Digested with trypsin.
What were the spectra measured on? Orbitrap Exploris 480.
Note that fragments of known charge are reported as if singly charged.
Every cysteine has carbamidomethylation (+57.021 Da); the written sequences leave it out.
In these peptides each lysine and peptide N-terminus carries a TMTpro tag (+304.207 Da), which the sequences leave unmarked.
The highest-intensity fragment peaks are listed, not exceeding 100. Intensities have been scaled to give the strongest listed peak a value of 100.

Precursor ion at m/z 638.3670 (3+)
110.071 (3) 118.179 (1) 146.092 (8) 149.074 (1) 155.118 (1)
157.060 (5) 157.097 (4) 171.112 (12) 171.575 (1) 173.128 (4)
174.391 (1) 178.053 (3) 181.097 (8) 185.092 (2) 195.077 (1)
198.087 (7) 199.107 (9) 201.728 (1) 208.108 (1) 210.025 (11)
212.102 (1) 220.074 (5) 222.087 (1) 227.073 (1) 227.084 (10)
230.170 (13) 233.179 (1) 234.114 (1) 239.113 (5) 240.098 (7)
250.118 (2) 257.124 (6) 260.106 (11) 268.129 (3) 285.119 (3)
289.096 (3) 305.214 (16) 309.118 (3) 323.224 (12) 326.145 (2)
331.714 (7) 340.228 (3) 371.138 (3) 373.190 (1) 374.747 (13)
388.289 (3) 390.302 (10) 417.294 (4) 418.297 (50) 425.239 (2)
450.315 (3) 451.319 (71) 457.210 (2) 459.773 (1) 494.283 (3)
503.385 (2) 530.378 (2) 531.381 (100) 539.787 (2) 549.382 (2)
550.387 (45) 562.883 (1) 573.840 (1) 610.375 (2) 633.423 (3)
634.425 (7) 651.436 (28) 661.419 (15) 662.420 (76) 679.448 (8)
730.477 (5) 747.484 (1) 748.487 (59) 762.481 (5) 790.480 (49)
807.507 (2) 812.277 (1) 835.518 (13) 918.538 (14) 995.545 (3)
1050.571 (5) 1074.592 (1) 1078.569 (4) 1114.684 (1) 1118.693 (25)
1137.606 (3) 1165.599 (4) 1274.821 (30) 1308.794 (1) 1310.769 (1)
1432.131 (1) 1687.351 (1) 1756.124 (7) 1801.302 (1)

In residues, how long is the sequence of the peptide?
The peptide has 11 residues.

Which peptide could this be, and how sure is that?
{"ILMQQCSPTVK": "99%"}

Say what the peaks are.
ion	m/z
y1	451.32
y2	550.39
y3	651.44
y4	748.49
y4++	374.75
y5	835.52
y6	995.55
b1	418.30
b2	531.38
b3	662.42
b4	790.48
b5	918.54
b6	1078.57
b7	1165.60
y3-H2O	633.42
y4-H2O	730.48
a1	390.30
a2	503.39
a3	634.43
a4	762.48
a6	1050.57
a7	1137.61
internal-SP-CO	157.10
internal-PT-CO	171.11
internal-PT-H2O	181.10
internal-SP	185.09
internal-PT	199.11
internal-QQ	257.12
internal-MQ	260.11
internal-QC	289.10
internal-LMQ	373.19
cleaved tag	305.21

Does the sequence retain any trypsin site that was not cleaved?
None present.

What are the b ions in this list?
b1, b2, b3, b4, b5, b6 and b7.